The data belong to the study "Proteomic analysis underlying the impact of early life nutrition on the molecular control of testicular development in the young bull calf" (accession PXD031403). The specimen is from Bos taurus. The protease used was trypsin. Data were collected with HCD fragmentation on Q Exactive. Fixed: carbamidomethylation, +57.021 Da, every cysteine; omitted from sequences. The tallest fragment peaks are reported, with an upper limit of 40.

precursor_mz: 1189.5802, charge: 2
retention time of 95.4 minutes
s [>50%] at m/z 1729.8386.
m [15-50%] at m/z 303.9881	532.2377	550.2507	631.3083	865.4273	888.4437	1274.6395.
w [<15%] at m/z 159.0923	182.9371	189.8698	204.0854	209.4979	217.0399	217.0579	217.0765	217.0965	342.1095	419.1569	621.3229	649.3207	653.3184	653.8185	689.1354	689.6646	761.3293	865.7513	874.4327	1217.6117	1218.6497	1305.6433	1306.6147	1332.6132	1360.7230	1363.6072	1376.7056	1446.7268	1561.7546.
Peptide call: VSEYGLPADATGPFVLSGYSGYK
Est. probability: 90%
Chemical formula: C110H160N24O35; Calculated mass: 2377.1478 Da; Error: -0.8 ppm; Share of listed intensity explained: 43%; Bond coverage: 6 of 22; From protein: WD repeat-containing protein 91 (WDR91, Q2HJE1); Residues: 639-661; Taxon: Bos taurus; Precursor neutral mass: 2377.146 Da; Order not shown by the fragments: V1-L6, P7-A8, A10-T11, P13-V15, L16-K23
Assigned peaks: 1729.8386 (y17), 1274.6395 (y12), 865.4273 (y17++), 631.3083 (b6-H2O), 1446.7268 (y14), 1217.6117 (y11), 649.3207 (b6), 874.4327 (y8), 621.3229 (a6), 1561.7546 (y15)